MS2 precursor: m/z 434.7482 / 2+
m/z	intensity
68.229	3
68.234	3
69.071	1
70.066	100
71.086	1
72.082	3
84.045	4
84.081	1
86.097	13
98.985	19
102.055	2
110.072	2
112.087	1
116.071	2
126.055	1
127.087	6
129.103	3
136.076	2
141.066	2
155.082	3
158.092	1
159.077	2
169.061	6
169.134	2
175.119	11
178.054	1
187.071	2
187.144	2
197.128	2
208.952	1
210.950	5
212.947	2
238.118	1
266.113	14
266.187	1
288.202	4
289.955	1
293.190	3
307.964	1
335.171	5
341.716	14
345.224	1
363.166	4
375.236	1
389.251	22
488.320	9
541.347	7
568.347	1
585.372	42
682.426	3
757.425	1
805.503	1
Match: EGPPVTLR [very high]
Mods: none | Precursor mass error: +0.5 ppm | Share of listed intensity explained: 79% | Bond coverage: 6 of 7 | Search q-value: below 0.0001 | From protein: Ribosomal protein L2, putative (LtaPh_0802700, A0A640KEJ0) | Protein's organism: Leishmania tarentolae | Measured neutral mass: 867.482 Da
Peak assignments: 175.12 y1, 288.20 y2, 389.25 y3, 488.32 y4, 585.37 y5, 293.19 y5^2, 682.43 y6, 341.72 y6^2, 187.07 b2, 158.09 y1-NH3, 568.35 y5-NH3, 169.06 b2-H2O, 266.11 b3-H2O, 363.17 b4-H2O, 102.06 a1, 159.08 a2, 127.09 GP-CO internal, 155.08 GP internal, 169.13 PV-CO internal, 197.13 PV internal, 70.07 immonium P, 72.08 immonium V, 84.05 immonium E-H2O, 86.10 immonium L/I, 112.09 immonium R-NH3

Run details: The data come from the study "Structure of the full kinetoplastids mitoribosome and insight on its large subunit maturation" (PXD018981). The study covers Leishmania tarentolae and Trypanosoma cruzi cruzi. The sample was digested using trypsin. Source instrument: Q Exactive.